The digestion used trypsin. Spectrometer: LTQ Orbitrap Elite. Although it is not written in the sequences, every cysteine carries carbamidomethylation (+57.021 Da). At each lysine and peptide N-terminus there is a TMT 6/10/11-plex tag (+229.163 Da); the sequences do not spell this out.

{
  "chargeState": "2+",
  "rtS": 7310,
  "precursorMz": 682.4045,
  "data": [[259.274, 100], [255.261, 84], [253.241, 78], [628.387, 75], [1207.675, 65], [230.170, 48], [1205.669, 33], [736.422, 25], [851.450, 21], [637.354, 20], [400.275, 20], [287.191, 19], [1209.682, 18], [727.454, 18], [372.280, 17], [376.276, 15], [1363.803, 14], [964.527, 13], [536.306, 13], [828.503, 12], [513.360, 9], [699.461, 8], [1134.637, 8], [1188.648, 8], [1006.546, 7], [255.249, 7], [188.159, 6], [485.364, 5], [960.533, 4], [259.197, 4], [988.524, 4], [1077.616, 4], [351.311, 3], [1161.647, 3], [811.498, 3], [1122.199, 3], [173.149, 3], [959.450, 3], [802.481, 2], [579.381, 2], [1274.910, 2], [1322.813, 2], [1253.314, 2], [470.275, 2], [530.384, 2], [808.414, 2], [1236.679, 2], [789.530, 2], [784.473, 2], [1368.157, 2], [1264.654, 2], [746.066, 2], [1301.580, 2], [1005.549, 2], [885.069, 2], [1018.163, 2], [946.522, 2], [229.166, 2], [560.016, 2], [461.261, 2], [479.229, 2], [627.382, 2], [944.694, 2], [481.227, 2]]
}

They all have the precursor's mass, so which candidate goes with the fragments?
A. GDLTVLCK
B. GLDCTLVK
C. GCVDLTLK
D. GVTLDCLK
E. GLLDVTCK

E
Per candidate, the matched b and y ions number 6 for A, 6 for B, 4 for C, 4 for D and 14 for E.

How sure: secure
Ion assignments:
230.170 tag ion
259.197 a1
287.191 b1
372.280 a2
376.276 y1
400.275 b2
485.364 a3
513.360 b3
536.306 y2
628.387 b4
637.354 y3
699.461 a5
727.454 b5
736.422 y4
828.503 b6
851.450 y5
946.522 y6-H2O
960.533 a7
964.527 y6
988.524 b7
1077.616 y7
1363.803 p